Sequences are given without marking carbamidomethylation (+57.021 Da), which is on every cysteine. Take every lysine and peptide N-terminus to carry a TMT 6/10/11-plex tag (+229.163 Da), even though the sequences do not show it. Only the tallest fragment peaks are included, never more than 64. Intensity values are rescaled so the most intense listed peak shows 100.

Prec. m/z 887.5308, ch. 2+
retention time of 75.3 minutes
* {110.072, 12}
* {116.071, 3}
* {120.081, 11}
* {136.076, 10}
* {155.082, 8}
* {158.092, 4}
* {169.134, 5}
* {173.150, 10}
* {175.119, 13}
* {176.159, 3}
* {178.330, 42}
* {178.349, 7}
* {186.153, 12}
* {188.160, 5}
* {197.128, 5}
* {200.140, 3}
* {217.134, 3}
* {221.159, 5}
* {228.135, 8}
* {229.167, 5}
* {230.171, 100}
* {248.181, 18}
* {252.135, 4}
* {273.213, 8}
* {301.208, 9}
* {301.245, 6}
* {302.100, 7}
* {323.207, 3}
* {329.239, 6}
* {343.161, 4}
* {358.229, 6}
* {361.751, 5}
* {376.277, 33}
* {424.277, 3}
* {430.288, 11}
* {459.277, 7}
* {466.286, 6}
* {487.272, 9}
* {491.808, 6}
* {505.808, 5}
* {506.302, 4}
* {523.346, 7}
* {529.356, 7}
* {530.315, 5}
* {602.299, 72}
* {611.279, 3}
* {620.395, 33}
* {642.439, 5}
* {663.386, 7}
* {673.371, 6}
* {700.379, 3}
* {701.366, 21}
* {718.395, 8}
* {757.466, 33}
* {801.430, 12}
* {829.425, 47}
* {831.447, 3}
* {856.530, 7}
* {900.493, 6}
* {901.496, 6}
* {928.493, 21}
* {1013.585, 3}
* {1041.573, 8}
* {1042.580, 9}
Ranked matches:
1. AGEDVQVLIPFK, 99%
PTMs: only the fixed ones | Elemental formula: C77[13C]8H138N16[15N]2O22 | Precursor error: +1.6 ppm | Explained intensity: 58% | Bond coverage: 11 of 11 | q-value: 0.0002 | Protein: Titin (TTN, Q8WZ42) | Residues: 28212-28223 | Observed mass: 1773.047 Da | Order not fixed by the main ion series: none
Fragment matches: y1 = 376.277, y2 = 523.346, y3 = 620.395, b1 = 301.208, b2 = 358.229, b3 = 487.272, b4 = 602.299, b5 = 701.366, b6 = 829.425, b7 = 928.493, b8 = 1041.573, a1 = 273.213, a3 = 459.277, a5 = 673.371, a6 = 801.430, a7 = 900.493, a8 = 1013.585, int GED = 302.100, int DVQ = 343.161, imm F = 120.081, cleaved tag = 230.171, a7 isotope = 901.496, b8 isotope = 1042.580
Likely co-fragmented peptide: VTVLDVPGPPGPVEISNVSAEK, charge 3, m/z 888.17; its peaks: b2 = 430.288, b3 = 529.356, b4 = 642.439, y4 = 663.386, b5 = 757.466, b6 = 856.530

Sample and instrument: The sample was taken from Homo sapiens. Recorded for this sample: material: lower extremity artery. Proteins were digested with trypsin. Mass spectrometer: TripleTOF 5600. Fragmentation method: HCD.